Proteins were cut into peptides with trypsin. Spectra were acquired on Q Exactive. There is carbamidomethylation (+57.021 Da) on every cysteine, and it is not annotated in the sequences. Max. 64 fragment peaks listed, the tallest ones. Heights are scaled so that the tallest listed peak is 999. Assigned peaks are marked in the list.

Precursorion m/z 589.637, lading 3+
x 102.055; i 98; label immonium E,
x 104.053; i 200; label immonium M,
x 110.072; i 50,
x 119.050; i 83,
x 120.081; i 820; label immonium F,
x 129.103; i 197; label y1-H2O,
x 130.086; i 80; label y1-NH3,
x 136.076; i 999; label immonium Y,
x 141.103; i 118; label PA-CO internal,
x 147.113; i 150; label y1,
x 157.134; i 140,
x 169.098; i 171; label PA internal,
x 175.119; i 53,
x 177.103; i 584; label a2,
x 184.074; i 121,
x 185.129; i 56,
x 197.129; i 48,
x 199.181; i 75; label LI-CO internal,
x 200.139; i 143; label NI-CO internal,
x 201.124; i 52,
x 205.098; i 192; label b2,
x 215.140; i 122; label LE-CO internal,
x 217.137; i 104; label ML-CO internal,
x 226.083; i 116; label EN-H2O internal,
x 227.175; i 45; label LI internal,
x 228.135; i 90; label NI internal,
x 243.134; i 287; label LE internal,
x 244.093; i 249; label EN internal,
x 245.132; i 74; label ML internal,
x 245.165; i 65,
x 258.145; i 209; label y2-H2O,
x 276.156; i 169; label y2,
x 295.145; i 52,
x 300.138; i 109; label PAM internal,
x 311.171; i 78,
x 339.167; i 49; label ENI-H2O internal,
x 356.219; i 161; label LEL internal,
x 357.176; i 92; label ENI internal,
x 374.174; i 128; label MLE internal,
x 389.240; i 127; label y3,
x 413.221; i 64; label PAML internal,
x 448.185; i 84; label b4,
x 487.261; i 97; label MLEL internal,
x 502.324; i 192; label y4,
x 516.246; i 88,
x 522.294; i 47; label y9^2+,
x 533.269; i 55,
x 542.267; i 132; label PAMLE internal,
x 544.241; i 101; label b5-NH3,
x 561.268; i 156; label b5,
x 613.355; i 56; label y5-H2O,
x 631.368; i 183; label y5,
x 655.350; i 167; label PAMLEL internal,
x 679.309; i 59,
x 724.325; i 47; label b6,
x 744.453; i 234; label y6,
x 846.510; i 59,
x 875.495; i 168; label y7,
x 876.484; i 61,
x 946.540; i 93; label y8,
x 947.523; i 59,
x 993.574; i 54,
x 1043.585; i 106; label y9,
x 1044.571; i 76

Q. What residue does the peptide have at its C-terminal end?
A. The residue is lysine (K).

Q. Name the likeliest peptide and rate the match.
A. GFENIYPAMLELIEK (confident, 99%)